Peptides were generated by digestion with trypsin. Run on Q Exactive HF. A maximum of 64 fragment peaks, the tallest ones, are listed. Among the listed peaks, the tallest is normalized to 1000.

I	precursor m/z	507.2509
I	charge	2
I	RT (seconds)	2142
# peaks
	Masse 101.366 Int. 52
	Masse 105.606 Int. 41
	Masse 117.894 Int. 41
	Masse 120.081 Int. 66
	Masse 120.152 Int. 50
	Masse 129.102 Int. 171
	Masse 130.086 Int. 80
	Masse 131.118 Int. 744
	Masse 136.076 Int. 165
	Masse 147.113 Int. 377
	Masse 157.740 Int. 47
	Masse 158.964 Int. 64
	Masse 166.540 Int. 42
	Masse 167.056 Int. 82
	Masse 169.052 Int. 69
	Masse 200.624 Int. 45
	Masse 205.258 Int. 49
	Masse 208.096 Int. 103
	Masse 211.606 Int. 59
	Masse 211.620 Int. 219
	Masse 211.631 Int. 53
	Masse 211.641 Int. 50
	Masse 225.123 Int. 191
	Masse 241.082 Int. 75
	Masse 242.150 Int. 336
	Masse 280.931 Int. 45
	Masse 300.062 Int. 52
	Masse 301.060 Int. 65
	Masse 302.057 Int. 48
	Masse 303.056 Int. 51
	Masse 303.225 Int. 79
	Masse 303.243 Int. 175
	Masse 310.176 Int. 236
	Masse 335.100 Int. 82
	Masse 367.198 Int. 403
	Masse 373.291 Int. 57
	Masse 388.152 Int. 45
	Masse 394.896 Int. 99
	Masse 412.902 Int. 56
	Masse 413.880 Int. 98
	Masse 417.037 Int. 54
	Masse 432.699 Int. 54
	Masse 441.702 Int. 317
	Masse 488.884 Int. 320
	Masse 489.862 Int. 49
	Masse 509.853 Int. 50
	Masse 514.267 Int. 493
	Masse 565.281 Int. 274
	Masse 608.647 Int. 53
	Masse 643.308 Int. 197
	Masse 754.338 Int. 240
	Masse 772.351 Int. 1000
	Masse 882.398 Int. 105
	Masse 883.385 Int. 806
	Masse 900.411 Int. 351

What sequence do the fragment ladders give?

Precursor neutral mass is 1012.487 Da (m/z 507.2509, charge state 2+).

y series from the C-terminal end, starting value H2O + H+ (19.018):
y1 147.113: +128.095 = K
y2 310.176: +163.063 = Y
y3 367.198: +57.022 = G
y4 514.267: +147.069 = F
y5 643.308: +129.041 = E
y6 772.351: +129.043 = E
y7 900.411: +128.060 = Q
Delta (MH+ - last y): 113.08 = L/I

The matched peptide is LQEEFGYK, calculated mass 1012.487 Da. The ladders do not distinguish L from I.

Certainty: 99%
Matched peaks: 120.081 immonium F | 129.102 y1-H2O | 130.086 y1-NH3 | 136.076 immonium Y | 147.113 y1 | 225.123 b2-NH3 | 242.150 b2 | 310.176 y2 | 367.198 y3 | 441.702 y7-H2O^2 | 514.267 y4 | 643.308 y5 | 754.338 y6-H2O | 772.351 y6 | 882.398 y7-H2O | 883.385 y7-NH3 | 900.411 y7